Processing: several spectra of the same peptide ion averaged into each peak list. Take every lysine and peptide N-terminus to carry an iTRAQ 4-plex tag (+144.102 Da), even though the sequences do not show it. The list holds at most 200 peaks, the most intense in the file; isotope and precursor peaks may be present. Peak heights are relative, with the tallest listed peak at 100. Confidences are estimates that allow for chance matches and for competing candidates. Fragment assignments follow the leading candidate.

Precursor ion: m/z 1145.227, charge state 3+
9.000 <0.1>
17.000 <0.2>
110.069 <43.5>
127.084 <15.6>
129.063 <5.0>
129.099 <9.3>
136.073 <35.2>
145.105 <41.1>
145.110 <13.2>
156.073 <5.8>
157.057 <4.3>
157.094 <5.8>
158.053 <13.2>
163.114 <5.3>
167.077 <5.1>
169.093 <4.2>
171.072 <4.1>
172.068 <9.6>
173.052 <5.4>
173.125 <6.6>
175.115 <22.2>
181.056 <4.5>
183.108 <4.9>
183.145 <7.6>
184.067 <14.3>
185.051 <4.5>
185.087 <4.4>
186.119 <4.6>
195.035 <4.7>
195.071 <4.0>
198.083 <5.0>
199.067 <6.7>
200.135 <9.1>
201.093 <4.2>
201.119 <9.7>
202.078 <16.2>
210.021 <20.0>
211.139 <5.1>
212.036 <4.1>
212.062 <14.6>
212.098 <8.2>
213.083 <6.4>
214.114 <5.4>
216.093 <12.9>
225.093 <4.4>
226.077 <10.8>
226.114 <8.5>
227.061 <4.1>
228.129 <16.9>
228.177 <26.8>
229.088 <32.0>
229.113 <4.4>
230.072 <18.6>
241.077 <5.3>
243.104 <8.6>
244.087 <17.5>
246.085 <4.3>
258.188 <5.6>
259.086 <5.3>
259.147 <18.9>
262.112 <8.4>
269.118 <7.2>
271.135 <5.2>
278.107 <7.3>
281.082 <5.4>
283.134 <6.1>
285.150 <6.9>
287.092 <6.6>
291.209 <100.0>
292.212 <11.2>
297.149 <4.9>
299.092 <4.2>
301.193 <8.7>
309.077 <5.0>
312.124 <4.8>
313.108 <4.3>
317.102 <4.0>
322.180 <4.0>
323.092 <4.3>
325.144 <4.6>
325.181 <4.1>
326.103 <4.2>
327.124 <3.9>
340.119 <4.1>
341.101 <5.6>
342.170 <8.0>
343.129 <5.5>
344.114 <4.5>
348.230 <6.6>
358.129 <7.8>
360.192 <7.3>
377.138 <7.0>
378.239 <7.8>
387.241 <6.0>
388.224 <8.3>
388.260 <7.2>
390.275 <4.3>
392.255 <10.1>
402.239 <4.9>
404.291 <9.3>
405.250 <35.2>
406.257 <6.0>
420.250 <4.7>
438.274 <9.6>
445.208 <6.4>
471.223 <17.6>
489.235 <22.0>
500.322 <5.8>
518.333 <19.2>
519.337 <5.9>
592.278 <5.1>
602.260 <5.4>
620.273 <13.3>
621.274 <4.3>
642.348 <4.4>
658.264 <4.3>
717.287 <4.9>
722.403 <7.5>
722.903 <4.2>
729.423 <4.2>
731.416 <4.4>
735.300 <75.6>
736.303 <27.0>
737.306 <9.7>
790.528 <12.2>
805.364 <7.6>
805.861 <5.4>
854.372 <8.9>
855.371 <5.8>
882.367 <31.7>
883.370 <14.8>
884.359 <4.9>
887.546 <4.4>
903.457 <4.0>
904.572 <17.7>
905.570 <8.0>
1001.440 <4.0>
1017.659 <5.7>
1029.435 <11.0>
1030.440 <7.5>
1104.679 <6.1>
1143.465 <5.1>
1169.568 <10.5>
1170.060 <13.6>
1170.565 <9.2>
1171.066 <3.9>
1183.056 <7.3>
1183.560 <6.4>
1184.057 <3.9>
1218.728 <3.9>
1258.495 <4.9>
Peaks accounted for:
| m/z | ion |
|---|---|
| 291.21 | y(1) +K |
| 405.25 | y(2) +N |
| 518.33 | y(3) +L |
| 790.53 | y(4) +K |
| 904.57 | y(5) +N |
| 1017.66 | y(6) +I |
| 1104.68 | y(7) +S |
| 1218.73 | y(8) +N |
| 259.15 | b(1) +N |
| 489.24 | b(3) +ET |
| 620.27 | b(4) +M |
| 735.30 | b(5) +D |
| 882.37 | b(6) +F |
| 1029.44 | b(7) +F |
| 1143.47 | b(8) +N |
| 1258.50 | b(9) +D |
| 387.24 | y(2)-H2O |
| 388.22 | y(2)-NH3 |
| 500.32 | y(3)-H2O |
| 887.55 | y(5)-NH3 |
| 722.40 | y(10)-NH3^2+ |
| 471.22 | b(3)-H2O |
| 602.26 | b(4)-H2O |
| 717.29 | b(5)-H2O |
| 360.19 | a(2) |
| 592.28 | a(4) |
| 854.37 | a(6) |
| 1001.44 | a(7) |
| 244.09 | DGA internal |
| 287.09 | NDG internal |
| 299.09 | SND-H2O internal |
| 317.10 | SND internal |
| 358.13 | NDQ internal |
| 377.14 | FND internal |
| 145.11 | intact tag |
| 292.21 | y(1) M+1 |
| 406.26 | y(2) M+1 |
| 519.34 | y(3) M+1 |
| 621.27 | b(4) M+1 |
| 722.90 | y(10)-NH3^2+ M+1 |
| 736.30 | b(5) M+1 |
| 737.31 | b(5) M+2 |
| 855.37 | a(6) M+1 |
| 883.37 | b(6) M+1 |
| 884.36 | b(6) M+2 |
| 905.57 | y(5) M+1 |
| 1030.44 | b(7) M+1 |
Candidate: NETMDFFNDGAASISNDQNNSINKLNK
Conf.: confident, 99%
Mods: only the fixed ones | Matched intensity: 44% | Bonds covered: 16 of 26

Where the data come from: Sample organism: Plasmodium falciparum. The data were collected using HCD fragmentation.